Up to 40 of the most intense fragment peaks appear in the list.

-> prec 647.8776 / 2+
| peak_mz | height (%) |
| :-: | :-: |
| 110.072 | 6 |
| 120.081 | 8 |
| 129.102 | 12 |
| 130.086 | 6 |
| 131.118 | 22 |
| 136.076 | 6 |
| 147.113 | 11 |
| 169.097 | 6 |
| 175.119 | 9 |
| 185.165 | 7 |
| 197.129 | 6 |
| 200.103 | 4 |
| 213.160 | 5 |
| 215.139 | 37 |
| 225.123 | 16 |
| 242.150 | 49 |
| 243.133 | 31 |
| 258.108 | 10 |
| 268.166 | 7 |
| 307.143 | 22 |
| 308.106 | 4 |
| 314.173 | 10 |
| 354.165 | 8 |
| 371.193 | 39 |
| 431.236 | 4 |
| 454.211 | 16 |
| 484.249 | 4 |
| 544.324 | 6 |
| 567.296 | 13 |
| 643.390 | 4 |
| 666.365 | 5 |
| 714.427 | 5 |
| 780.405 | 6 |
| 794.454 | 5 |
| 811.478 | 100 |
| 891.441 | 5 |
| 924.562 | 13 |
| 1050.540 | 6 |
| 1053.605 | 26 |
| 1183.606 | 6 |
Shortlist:
1. LQELPAVIQQR	99%
Modifications: none
Elemental formula: C57H99N17O17
Explained intensity: 69%
Backbone bonds with an ion: 8 of 10
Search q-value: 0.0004
Source protein: Tripeptidyl-peptidase 2 (LOC118270623, A0A9R0DX03)
Protein's organism: Spodoptera frugiperda
Observed mass: 1293.741 Da
Labelled peaks: 169.097 is PA internal; 175.119 is y1; 185.165 is VI-CO internal; 213.160 is VI internal; 215.139 is EL-CO internal; 225.123 is b2-NH3; 242.150 is b2; 243.133 is EL internal; 258.108 is QE internal; 268.166 is PAV internal; 354.165 is b3-NH3; 371.193 is b3; 431.236 is y3; 544.324 is y4; 643.390 is y5; 714.427 is y6; 794.454 is y7-NH3; 811.478 is y7; 924.562 is y8; 1053.605 is y9

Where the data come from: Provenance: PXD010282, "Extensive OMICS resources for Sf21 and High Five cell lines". The study's record names Spodoptera frugiperda and Trichoplusia ni. Experimental condition: strain: Sf21; material: cells; extract: tryptic peptides, high pH reversed-phase prefractionated; method: MaxQuant Andromeda peak list, HCD FTMS. The proteins underwent trypsin digestion. These are deconvoluted peaks, so an ion of higher charge, the precursor included, can appear at its 1+ m/z.